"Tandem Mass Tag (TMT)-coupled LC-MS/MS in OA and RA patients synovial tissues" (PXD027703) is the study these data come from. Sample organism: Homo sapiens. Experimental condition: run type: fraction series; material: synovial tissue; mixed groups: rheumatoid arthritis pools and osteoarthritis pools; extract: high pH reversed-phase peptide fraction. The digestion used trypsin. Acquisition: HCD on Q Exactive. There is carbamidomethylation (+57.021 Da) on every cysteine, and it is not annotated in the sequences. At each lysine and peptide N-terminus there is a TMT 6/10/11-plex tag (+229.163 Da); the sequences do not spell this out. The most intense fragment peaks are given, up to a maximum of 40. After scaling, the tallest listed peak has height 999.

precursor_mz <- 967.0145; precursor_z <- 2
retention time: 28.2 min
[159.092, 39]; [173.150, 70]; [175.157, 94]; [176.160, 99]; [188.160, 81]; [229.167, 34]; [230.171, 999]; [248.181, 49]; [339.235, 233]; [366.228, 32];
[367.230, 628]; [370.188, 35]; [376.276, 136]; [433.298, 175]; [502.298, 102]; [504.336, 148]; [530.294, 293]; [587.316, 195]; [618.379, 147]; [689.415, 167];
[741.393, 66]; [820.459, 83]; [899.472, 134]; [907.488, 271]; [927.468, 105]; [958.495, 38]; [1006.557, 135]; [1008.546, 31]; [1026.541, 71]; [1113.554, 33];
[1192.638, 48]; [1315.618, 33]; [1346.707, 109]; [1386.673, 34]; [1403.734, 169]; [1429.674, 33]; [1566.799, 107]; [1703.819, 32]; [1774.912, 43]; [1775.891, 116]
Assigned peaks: 376.28 y(1) +K, 433.30 y(2) +G, 504.34 y(3) +A, 618.38 y(4) +N, 689.42 y(5) +A, 820.46 y(6) +M, 907.49 y(7) +S, 1006.56 y(8) +V, 1192.64 y(9) +W, 1346.71 y(11) +PG, 1403.73 y(12) +G, 1566.80 y(13) +Y, 367.23 b(1) +H, 530.29 b(2) +Y, 587.32 b(3) +G, 741.39 b(5) +PG, 927.47 b(6) +W, 1026.54 b(7) +V, 339.24 a(1), 502.30 a(2), 899.47 a(6), 958.50 precursor-NH3(2+), 159.09 immonium W, 230.17 cleaved tag
First choice: HYGPGWVSMANAGK (confident)
Modified residues: only the fixed ones | Precursor mass error: +3.2 ppm | Share of listed intensity explained: 84% | Bonds covered: 12 of 13 | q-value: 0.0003 | Species: Homo sapiens | Neutral mass: 1932.014 Da